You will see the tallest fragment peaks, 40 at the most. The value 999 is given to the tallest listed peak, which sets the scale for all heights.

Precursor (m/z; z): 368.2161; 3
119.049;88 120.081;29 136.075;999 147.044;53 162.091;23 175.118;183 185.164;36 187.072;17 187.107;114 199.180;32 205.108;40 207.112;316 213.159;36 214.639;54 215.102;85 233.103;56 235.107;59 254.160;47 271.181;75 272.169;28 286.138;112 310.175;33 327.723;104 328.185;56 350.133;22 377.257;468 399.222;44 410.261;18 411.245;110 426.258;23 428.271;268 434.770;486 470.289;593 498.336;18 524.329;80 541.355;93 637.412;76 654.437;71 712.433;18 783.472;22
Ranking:
- YADVIIPRGV	highly likely, 85%
Mods: none | Chemical formula: C51H83N13O14 | Calculated mass: 1101.6182 Da | Intensity explained: 77% | Bond coverage: 6 of 9 | Protein match: Uridine-cytidine kinase 1 (UCK1, Q9HA47) | Species: Homo sapiens | Order not fixed by the main ion series: P7-V10
Identified fragments: y4 (428.271), y4^2 (214.639), y5 (541.355), y5^2 (271.181), y6 (654.437), y6^2 (327.723), y7^2 (377.257), y8^2 (434.770), y9^2 (470.289), b2 (235.107), b3 (350.133), y4-NH3 (411.245), y5-NH3 (524.329), y6-NH3 (637.412), y8-NH3^2 (426.258), a2 (207.112), int(AD) (187.072), Imm-Y (136.075)

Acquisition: Biological source: Homo sapiens. Fragmented by HCD.